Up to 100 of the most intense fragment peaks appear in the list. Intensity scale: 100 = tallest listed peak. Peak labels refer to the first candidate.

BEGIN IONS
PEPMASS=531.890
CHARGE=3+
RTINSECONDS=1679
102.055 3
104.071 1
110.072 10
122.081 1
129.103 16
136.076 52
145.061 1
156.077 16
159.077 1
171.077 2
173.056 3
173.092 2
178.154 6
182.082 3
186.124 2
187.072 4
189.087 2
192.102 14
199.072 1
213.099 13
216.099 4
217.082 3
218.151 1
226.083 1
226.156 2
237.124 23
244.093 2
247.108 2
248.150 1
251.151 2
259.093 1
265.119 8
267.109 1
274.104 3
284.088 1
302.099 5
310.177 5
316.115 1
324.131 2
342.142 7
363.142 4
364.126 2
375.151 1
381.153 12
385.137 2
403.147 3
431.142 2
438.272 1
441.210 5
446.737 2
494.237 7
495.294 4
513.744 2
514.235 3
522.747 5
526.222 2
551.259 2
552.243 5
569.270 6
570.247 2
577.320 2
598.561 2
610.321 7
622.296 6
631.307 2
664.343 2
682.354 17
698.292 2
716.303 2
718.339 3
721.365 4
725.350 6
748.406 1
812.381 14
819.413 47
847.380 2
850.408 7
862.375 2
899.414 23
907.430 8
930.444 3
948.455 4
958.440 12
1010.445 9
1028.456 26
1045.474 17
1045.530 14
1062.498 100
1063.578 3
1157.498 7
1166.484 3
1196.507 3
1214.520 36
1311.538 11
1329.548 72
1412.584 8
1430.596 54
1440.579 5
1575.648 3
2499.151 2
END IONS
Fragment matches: y(1)+ +Y (182.082) | y(2)+ +K (310.177) | y(3)+ +K (438.272) | y(4)+ +G (495.294) | y(4)++ (248.150) | y(5)+ +D (610.321) | y(6)+ +D (725.350) | y(7)+ +S (812.381) | y(8)+ +S (899.414) | y(9)+ +E (1028.456) | y(10)+ +E (1157.498) | y(11)+ +G (1214.520) | y(12)+ +D (1329.548) | y(13)+ +T (1430.596) | b(2)+ +YT (265.119) | b(13)+ (1412.584) | y(9)-H2O+ (1010.445) | y(10)-H2O++ (570.247) | y(11)-H2O+ (1196.507) | y(12)-H2O+ (1311.538) | b(2)-H2O+ (247.108) | a(2)+ (237.124) | internal-DG-CO (145.061) | internal-GE-CO (159.077) | internal-DG (173.056) | internal-GK (186.124) | internal-GE (187.072) | internal-TD-CO (189.087) | internal-TD-H2O (199.072) | internal-TD (217.082) | internal-EE (259.093) | internal-TDG (274.104) | internal-DGE-H2O (284.088) | internal-DGE (302.099) | internal-GEE (316.115) | internal-TDGE (403.147) | internal-DGEE (431.142) | imm(E) (102.055) | imm(Y) (136.076)
Match: YTDGEESSDDGKKY
Posterior probability: 99%
Elemental formula: C66H96N16O30
Theoretical neutral mass: 1592.6478 Da
Matched intensity: 49%
Cleavages seen: 13 of 13
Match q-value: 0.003
Protein: Cilia- and flagella-associated protein 97 (CFAP97, Q9P2B7)
Residues: 132-145
Residues the ladder does not order: none
Looks chimeric with: NEHLQVEGH (2+), giving y(1)+ (156.077) | y(2)+ (213.099) | b(2)+ (244.093) | y(3)+ (342.142) | b(3)+ (381.153) | y(4)+ (441.210) | b(4)+ (494.237) | y(5)+ (569.270) | b(5)+ (622.296) | y(6)+ (682.354) | b(6)+ (721.365) | y(7)+ (819.413) | b(7)+ (850.408) | b(8)+ (907.430) | y(8)+ (948.455)

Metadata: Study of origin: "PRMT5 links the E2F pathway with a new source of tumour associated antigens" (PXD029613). organism=Homo sapiens. Recorded for this sample: strain: HCT116; material: colon cancer cells. The peptides were not produced by a protease digestion step. The spectra were recorded on Orbitrap Fusion Lumos.